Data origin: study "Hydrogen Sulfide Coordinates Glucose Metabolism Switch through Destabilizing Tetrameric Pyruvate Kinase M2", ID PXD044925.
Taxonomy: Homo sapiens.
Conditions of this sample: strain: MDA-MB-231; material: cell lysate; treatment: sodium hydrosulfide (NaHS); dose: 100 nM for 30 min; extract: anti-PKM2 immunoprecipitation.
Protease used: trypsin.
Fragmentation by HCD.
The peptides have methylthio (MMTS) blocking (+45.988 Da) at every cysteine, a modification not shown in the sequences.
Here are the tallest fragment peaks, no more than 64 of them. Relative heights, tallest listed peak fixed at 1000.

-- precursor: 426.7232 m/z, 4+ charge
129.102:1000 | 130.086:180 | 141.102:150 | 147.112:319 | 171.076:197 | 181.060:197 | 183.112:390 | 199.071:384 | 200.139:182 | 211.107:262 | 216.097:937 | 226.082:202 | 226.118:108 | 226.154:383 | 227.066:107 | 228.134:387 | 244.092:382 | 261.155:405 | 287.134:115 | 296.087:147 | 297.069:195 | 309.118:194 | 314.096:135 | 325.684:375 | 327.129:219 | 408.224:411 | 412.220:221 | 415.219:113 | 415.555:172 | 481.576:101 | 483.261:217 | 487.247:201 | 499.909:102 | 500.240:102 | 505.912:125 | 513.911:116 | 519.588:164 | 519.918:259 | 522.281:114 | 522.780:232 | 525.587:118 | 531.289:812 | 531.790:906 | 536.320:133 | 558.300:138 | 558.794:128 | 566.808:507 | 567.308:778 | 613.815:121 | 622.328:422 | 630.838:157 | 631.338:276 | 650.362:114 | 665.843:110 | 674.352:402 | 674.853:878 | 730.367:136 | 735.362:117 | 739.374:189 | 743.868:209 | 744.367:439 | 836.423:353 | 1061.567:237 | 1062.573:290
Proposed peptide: LNESQAPKADNKFNK (almost certain)
Calculated mass: 1702.8638 Da
Precursor error: -0.1 ppm
Share of listed intensity explained: 49%
Bonds covered: 11 of 14
Source protein: Immunoglobulin G-binding protein A (spa, P38507)
Residues: 204-218
Protein's organism: Staphylococcus aureus
Measured neutral mass: 1702.864 Da
Order taken from the database: L1-N2, P7-K8, A9-D10
Peaks accounted for:
m/z 147.112: y1
m/z 261.155: y2
m/z 408.224: y3
m/z 536.320: y4
m/z 650.362: y5
m/z 325.684: y5²⁺
m/z 836.423: y7
m/z 1061.567: y9
m/z 531.289: y9²⁺
m/z 566.808: y10²⁺
m/z 630.838: y11²⁺
m/z 674.352: y12²⁺
m/z 228.134: b2
m/z 129.102: y1-H2O
m/z 130.086: y1-NH3
m/z 522.281: y9-H2O²⁺
m/z 522.780: y9-NH3²⁺
m/z 558.300: y10-NH3²⁺
m/z 622.328: y11-NH3²⁺
m/z 665.843: y12-NH3²⁺
m/z 730.367: y13-NH3²⁺
m/z 211.107: b2-NH3
m/z 200.139: a2
m/z 287.134: int SQA
m/z 412.220: int PKAD
m/z 531.790: y9²⁺ 13C
m/z 1062.573: y9 13C